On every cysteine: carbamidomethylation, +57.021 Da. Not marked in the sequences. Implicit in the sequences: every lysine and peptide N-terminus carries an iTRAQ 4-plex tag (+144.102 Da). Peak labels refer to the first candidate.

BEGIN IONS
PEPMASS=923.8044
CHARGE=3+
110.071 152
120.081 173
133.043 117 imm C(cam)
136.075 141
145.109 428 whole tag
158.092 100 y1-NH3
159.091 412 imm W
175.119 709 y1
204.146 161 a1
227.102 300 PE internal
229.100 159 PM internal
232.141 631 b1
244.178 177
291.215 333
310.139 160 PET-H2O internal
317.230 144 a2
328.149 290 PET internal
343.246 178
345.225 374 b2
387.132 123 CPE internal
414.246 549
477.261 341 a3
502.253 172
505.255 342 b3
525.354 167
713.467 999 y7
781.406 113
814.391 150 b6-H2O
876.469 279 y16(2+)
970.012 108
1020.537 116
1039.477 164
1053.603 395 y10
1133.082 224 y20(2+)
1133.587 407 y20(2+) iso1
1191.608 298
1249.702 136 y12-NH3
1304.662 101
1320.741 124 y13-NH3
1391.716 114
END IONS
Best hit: SLCPETWPMWAGRPQDGVAVLVR (0.90)
Matched intensity: 71% | Bond coverage: 7 of 22 | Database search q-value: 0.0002 | Protein match: Unconventional myosin-Ic (Myo1c, Q9WTI7) | Taxon: Mus musculus | Residues the ladder does not order: P4-W7, P8-R13, P14-D16, G17-V22

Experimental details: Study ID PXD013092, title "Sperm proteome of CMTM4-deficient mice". Material from Mus musculus was analysed. Experimental condition: material: sperm; itraq mix: Cmtm4 knockout and wild type. Digestion: trypsin. MS used: Q Exactive.